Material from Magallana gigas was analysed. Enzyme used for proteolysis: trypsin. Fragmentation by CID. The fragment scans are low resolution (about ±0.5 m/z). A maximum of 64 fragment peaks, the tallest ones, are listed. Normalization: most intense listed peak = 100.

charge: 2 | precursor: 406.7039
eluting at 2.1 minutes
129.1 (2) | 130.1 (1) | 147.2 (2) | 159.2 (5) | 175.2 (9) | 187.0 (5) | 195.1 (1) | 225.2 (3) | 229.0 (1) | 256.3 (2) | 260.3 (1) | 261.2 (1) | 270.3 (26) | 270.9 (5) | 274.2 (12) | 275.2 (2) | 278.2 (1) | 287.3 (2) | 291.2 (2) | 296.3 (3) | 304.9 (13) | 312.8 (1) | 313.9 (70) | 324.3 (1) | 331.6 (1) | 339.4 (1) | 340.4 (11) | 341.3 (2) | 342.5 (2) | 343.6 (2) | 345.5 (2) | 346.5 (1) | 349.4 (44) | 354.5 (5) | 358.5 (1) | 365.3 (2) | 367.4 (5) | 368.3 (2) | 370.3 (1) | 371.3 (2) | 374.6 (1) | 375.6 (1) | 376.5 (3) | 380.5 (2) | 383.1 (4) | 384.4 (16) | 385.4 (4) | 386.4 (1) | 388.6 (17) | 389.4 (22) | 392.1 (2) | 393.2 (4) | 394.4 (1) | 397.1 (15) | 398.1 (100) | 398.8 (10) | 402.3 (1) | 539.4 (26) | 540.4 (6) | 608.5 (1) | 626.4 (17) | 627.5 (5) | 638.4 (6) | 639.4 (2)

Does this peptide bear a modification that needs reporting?
Negative.

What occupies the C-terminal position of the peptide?
It is arginine (R).

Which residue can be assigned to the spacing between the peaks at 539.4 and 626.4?
It works out to 87.0, which fits serine (S) (residue mass 87.0).

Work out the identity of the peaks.
175.2 = y1, 539.4 = y4, 626.4 = y5, 313.9 = y5^2, 349.4 = y6^2, 638.4 = b6, 384.4 = y3-18, 304.9 = y5-18^2, 340.4 = y6-18^2, 393.2 = b4-18, 159.2 = a2, 270.3 = y4^2 or b5^2, 274.2 = y2 or b3, 398.1 = p-18^2, 540.4 = y4 M+1, 627.5 = y5 M+1, 639.4 = b6 M+1

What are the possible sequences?
DASHQVR
Conf.: very high, 99%
Alternative assignments: none found

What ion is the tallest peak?
Assignment for m/z 398.1: p-18^2, i.e. the whole peptide after loss of water.

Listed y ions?
y1, y4, y5 and y6.

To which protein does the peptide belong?
Peptidase S54 rhomboid domain-containing protein (A0A8W8KQF2), residues 756 to 762 (shared; other genes: 3).